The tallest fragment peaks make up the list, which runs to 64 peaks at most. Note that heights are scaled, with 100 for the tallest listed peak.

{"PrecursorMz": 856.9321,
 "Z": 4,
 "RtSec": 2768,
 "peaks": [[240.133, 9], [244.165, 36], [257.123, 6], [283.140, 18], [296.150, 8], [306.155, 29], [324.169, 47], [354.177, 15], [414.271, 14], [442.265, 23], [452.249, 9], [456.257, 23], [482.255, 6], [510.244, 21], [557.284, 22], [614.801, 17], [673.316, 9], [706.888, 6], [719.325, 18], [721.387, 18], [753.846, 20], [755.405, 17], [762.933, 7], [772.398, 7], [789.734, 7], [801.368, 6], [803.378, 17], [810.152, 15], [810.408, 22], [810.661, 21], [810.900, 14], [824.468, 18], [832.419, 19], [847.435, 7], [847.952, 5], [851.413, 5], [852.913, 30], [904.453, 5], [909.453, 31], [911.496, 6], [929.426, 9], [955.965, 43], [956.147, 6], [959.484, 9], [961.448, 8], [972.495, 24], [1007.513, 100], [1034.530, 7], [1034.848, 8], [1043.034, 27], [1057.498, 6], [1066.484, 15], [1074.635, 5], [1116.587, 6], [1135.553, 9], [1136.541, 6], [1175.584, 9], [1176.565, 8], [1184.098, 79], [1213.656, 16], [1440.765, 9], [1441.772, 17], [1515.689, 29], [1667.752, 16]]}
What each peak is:
internal QQ: 257.12
internal PGQ: 283.14
b3-18: 306.16
b3: 324.17
internal PGQA: 354.18
internal PSGIP: 452.25
y8^2: 456.26
b4: 510.24
y10^2: 557.28
y11^2: 614.80
b5: 673.32
y13^2: 753.85
y7: 755.41
y22^3: 789.73
b6: 801.37
y14^2: 803.38
y28^4: 810.15
y28^4+i: 810.41
y28^4+2i: 810.66
y15^2: 852.91
y16^2: 909.45
y8: 911.50
b7: 929.43
y18^2: 1007.51
y19-17^2: 1034.53
y19^2: 1043.03
y22-17^2: 1175.58
y22^2: 1184.10
Call: SVHWYQQKPGQAPVLVVYDDSDRPSGIPER with an M+1 precursor
Confidence in the match: strong
Formula: C153H231N43O47
Matched intensity: 58%
Bonds covered: 17 of 29
Protein: Immunoglobulin lambda variable 3-21 (IGLV3-21, P80748)
Location: 50-79
Taxon: Homo sapiens
Measured neutral mass: 3423.699 Da (M+1 peak)
Order taken from the database: S1-V2, P9-Q11, P13-V14, Y18-D19, S21-D22, P24-R30

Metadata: Biological source: Homo sapiens. Conditions of this sample: material: urine; method: MStern blot, Q Exactive, 75 min gradient, DDA. Enzyme: trypsin. Method used for fragmentation: HCD.